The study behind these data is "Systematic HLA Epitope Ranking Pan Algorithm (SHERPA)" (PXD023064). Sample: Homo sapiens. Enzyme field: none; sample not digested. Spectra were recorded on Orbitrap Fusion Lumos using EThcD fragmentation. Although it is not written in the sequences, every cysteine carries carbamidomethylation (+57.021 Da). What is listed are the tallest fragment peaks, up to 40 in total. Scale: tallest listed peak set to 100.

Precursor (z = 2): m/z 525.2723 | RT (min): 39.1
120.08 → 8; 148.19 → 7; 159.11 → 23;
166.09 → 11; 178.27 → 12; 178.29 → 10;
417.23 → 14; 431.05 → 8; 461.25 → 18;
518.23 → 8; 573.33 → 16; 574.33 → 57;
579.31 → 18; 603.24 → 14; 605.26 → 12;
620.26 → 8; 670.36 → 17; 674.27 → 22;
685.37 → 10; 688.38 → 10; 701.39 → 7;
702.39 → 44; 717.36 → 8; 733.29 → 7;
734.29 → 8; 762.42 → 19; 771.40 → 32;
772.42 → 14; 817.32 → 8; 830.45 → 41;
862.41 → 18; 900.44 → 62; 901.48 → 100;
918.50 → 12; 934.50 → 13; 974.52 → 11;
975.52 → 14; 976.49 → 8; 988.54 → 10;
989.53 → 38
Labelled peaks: 166.09 y1; 762.42 y6; 417.23 y7²⁺; 934.50 y8; 918.50 z8; 685.37 b6; 461.25 c4; 574.33 c5; 702.39 c6; 830.45 c7; 901.48 c8; 573.33 c5-H; 120.08 Imm-F
Suggested sequence: DTARIQQAF, 0.99
Mods: none | Chemical formula: C45H72N14O15 | Calculated monoisotopic mass: 1048.5302 Da | Matched intensity: 47% | Bonds covered: 8 of 8 | Precursor neutral mass: 1048.530 Da | Order not fixed by the main ion series: none